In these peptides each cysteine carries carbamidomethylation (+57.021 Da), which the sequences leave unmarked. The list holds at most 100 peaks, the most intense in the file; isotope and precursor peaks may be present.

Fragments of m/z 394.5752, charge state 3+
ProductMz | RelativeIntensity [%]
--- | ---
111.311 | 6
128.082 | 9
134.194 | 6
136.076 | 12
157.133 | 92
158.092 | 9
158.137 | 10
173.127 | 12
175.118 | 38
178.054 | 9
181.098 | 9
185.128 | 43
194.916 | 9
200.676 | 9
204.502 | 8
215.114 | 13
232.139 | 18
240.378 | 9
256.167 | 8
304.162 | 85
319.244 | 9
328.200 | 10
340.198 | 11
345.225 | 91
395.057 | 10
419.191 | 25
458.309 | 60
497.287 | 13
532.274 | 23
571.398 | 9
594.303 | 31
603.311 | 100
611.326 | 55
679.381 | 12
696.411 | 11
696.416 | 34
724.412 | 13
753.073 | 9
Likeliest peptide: KRPDNIILGR
Match confidence: secure
PTMs: none | Molecular formula: C51H92N18O14 | Monoisotopic mass: 1180.7040 Da | Error: -0.2 ppm | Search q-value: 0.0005
Matched peaks: 175.118 y1, 232.139 y2, 345.225 y3, 458.309 y4, 571.398 y5, 497.287 b4, 611.326 b5, 724.412 b6, 158.092 y1-17, 215.114 y2-17, 328.200 y3-17, 594.303 b5-17, 696.416 a6

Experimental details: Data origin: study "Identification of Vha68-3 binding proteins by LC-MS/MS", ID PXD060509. The specimen is from Drosophila melanogaster. The sample: strain: S2 cell line; material: cells; extract: anti-HA immunoprecipitate, in-gel digest. The proteins had been digested by trypsin. The instrument was Orbitrap Fusion Lumos. Charge deconvolution was applied to those fragments whose charge was readable.